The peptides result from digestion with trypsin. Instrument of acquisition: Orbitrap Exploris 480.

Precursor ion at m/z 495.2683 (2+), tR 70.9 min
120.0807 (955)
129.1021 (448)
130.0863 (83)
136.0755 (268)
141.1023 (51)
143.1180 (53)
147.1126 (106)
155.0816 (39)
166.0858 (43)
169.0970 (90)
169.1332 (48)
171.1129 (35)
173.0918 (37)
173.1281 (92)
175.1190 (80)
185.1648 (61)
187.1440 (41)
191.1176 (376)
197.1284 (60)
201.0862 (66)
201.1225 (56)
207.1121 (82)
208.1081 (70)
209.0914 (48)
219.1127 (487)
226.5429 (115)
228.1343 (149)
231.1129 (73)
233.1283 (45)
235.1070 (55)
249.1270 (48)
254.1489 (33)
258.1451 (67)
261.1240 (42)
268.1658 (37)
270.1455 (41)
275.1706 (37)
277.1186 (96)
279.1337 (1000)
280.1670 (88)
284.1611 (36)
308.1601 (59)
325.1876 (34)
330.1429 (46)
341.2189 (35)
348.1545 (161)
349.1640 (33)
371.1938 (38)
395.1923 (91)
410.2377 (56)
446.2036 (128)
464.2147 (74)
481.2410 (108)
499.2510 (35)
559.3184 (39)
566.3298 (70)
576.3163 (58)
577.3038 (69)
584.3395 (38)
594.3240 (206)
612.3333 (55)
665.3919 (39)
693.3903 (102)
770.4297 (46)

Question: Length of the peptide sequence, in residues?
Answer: Residue count: 9.

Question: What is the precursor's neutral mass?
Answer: By the relation M = (m/z − 1.00728) × 2, M is 988.522 Da.

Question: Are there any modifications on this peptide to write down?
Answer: No.

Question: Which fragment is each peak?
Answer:
- y2, 279.1337
- Imm-Y, 136.0755
- b6-H2O, 594.3240
- b5-H2O, 481.2410
- b7-H2O, 693.3903
- b4-NH3, 395.1923
- b2-H2O, 208.1081
- b3-NH3, 308.1601
- b6, 612.3333
- b2-NH3, 209.0914
- y2-H2O, 261.1240
- int(PVSS), 371.1938
- a6, 584.3395
- int(PVS), 284.1611
- b5, 499.2510
- b3, 325.1876

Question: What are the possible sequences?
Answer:
1. QPVSSIVPY, 98%